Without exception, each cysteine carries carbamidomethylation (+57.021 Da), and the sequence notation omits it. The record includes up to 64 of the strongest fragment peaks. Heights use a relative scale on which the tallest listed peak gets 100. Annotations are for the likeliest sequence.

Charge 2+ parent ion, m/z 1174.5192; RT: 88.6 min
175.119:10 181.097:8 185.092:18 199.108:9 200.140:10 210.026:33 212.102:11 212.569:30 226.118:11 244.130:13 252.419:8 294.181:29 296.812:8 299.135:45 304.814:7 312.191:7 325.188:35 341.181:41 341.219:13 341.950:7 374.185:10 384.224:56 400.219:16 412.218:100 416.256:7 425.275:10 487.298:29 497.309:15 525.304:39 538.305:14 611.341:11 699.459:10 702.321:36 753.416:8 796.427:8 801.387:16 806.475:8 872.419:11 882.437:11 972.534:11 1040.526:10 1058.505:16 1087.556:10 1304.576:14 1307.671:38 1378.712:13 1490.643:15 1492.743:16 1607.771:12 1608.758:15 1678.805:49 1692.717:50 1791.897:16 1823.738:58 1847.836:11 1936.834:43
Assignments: 185.09 b2+ | 212.10 internal-PN | 299.14 b3+ | 325.19 internal-PNI | 341.22 internal-NII | 374.19 y3+ | 384.22 a4+ | 412.22 b4+ | 497.31 a5+ | 525.30 b5+ | 702.32 y6+ | 801.39 y7+ | 872.42 y8+ | 1058.51 y9+ | 1304.58 y11+ | 1490.64 y13+ | 1692.72 y15+ | 1823.74 y16+ | 1936.83 y17+
Call: SPNIIMSDADMDWAVEQAHFA (confident)
Formula: C102H150N26O34S2
Theoretical neutral mass: 2347.0249 Da
Precursor mass error: -0.5 ppm
Share of listed intensity explained: 51%
Bond coverage: 12 of 20
From protein: Aldehyde dehydrogenase, mitochondrial (ALDH2, P05091)
Residues: 290-310
Protein's organism: Homo sapiens
Stretches of unproven order: S1-P2, S7-D8, A9-D10, M11-D12, E16-A18, H19-A21

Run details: The biological material was derived from Homo sapiens. The spectra were recorded with HCD fragmentation.